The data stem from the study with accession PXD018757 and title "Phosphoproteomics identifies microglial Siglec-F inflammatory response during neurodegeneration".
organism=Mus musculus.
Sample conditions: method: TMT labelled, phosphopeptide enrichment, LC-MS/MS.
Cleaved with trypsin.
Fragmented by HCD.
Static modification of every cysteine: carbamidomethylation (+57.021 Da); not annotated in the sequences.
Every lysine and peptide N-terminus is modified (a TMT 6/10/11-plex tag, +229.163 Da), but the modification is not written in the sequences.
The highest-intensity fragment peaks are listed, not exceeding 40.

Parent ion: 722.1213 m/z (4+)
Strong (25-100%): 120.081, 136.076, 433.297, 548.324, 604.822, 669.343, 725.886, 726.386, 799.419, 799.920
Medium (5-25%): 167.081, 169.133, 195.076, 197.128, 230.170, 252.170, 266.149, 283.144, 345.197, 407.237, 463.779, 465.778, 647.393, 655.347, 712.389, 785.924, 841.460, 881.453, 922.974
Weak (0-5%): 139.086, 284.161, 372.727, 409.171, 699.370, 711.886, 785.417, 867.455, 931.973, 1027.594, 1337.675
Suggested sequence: DKPMYDEIFYTLS(ph)PVDGK
Estimated confidence: 99%
Modified residues: phosphorylation on S13 | Precursor error: -0.6 ppm | Bonds covered: 10 of 17 | Precursor neutral mass: 2884.456 Da
Ions assigned: 120.08 [imm F]; 136.08 [imm Y]; 169.13 [internal PV-CO]; 197.13 [internal PV]; 230.17 [cleaved tag]; 266.15 [y3-NH3++]; 345.20 [b1]; 372.73 [y5++]; 407.24 [y6-H3PO4++]; 433.30 [y2]; 463.78 [y7-H3PO4++]; 465.78 [b4++]; 548.32 [y3]; 604.82 [b6++]; 647.39 [y4]; 669.34 [b7++]; 725.89 [b8++]; 726.39 [b8++ M+1]; 799.42 [b9++]; 799.92 [b9++ M+1]; 1027.59 [y8-H3PO4]; 1337.68 [b7]